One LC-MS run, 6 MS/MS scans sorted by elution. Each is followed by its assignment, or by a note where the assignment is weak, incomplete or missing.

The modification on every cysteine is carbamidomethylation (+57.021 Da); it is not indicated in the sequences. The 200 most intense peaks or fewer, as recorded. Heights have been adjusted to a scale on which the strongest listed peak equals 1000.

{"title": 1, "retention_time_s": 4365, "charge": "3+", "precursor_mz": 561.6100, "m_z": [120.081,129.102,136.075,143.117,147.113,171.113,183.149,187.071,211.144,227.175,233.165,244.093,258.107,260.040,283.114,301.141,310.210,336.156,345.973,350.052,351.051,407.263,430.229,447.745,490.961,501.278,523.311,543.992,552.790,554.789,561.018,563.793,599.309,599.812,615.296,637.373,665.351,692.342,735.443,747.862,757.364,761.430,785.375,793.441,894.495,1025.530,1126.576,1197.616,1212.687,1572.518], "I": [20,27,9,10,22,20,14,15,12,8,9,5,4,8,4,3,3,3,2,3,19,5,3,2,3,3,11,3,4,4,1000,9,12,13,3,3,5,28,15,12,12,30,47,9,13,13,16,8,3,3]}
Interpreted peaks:
mz,ion
147.113,y1 +K
407.263,y3 +FL
665.351,y5 +EE
793.441,y6 +K
894.495,y7 +T
447.745,y7^2
1025.530,y8 +M
1126.576,y9 +T
563.793,y9^2
1197.616,y10 +A
599.309,y10^2
692.342,y12^2 +GE
785.375,y14^2 +GE
171.113,b2 +LG
129.102,y1-18
554.789,y9-18^2
747.862,y13-18^2
143.117,a2
187.071,internal-GE
244.093,internal-GEG
258.107,internal-GEA
120.081,imm F
599.812,y10^2 iso1
Candidate sequences:
1. LGEGEATMTKEEFLK (0.90)
Mods: none
Cleavages seen: 11 of 14
Order taken from the database: G4-E5, F13-L14

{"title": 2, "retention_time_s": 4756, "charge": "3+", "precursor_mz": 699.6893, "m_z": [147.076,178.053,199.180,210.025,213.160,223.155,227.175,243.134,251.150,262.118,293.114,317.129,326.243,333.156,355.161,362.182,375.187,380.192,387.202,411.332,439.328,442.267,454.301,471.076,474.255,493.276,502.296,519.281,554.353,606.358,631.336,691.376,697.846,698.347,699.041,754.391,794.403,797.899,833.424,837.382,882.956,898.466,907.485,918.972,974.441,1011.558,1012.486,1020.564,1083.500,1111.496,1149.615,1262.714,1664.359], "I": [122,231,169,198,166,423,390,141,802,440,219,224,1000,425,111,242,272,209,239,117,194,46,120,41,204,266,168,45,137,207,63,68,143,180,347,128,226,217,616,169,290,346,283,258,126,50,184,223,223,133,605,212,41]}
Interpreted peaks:
mz,ion
837.382,y8
974.441,y9 +H
1111.496,y10 +H
697.846,y13^2 +GLI
754.391,y14^2 +L
797.899,y15^2 +S
833.424,y16^2 +A
882.956,y17^2 +V
262.118,b2 +FN
333.156,b3 +A
698.347,y13^2 iso1
Candidate sequences:
1. FNAVASLGLIHHGQESSAMK (0.90)
Mods: none
Cleavages seen: 9 of 19
Order taken from the database: F1-N2, G8-I10, G13-K20
Looks chimeric with: HLEIIYEINQK (2+), giving b2 251.150, b3 380.192, b4 493.276, y4 502.296, b5 606.358, y6 794.403, b7 898.466, y7 907.485, b8 1011.558, y9 1149.615

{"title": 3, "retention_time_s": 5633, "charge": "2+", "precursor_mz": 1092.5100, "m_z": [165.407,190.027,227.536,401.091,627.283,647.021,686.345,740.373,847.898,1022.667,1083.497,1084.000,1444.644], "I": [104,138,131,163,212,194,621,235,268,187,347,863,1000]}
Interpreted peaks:
mz,ion
686.345,y6
1444.644,y14
847.898,y16^2 +HI
627.283,b5
740.373,b6 +I
1083.497,parent-18^2
1084.000,parent-17^2
Candidate sequences:
1. EVNFHIGEGSEEGLPEGVER (0.60)

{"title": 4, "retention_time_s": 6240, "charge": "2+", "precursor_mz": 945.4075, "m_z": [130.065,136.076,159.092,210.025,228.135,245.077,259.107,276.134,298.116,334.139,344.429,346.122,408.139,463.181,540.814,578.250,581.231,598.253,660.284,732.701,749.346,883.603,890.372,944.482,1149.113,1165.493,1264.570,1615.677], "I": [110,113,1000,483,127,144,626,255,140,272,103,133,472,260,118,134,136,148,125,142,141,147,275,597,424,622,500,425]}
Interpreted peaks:
mz,ion
276.134,y2 +WA
749.346,y6
1165.493,y10
1264.570,y11 +V
334.139,b3 +FAD
463.181,b4 +E
245.077,internal-DE
346.122,internal-DTE
408.139,internal-DEY
136.076,imm Y
159.092,imm W
Candidate sequences:
1. FADEYVADTEKSEEWA (0.90)
Mods: none
Cleavages seen: 6 of 15
Order taken from the database: F1-D3, A7-E10, K11-E14, W15-A16

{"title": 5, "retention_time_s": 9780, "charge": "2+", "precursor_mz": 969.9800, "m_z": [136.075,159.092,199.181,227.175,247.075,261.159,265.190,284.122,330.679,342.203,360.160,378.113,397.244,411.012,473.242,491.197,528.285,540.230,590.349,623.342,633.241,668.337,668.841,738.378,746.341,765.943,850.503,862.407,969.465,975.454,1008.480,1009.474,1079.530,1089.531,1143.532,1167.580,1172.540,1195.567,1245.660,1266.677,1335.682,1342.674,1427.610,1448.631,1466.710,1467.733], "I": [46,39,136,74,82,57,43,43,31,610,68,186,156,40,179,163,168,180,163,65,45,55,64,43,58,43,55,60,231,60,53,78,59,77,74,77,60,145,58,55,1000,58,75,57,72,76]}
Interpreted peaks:
mz,ion
590.349,y5
850.503,y7 +FI
1167.580,y10 +DSD
1335.682,y12 +PA
668.337,y12^2
1466.710,y13 +M
227.175,b2 +LI
342.203,b3 +D
473.242,b4 +M
199.181,a2
247.075,internal-DM
261.159,internal-FI
284.122,internal-PAD
360.160,internal-IDM
378.113,internal-DMM
491.197,internal-IDMM
668.841,y12^2 iso1
Candidate sequences:
1. LIDMMPADSDFITQLTK (0.90)
Mods: none
Cleavages seen: 7 of 16
Order taken from the database: P6-A7, D8-D10, F11-I12, T13-K17

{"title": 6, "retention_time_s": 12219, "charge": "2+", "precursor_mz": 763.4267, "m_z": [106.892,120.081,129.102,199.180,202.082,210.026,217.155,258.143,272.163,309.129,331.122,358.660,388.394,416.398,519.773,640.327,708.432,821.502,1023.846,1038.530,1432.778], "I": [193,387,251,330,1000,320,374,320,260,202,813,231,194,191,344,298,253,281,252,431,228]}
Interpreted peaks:
mz,ion
217.155,y2 +VV
202.082,b2 +SN
331.122,b3 +E
640.327,b6 +PLV
1038.530,b10
258.143,internal-SAV
Candidate sequences:
1. SNEPLVADLVISAVV (0.90)
Mods: none
Cleavages seen: 5 of 14
Order taken from the database: S1-N2, P4-V6, A7-V10, I11-A13

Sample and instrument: The sample derives from Caenorhabditis elegans. Sample conditions: material: whole worms; extract: tryptic digest of worm lysate. Proteins were cut into peptides with trypsin. For these measurements the instrument was Q Exactive.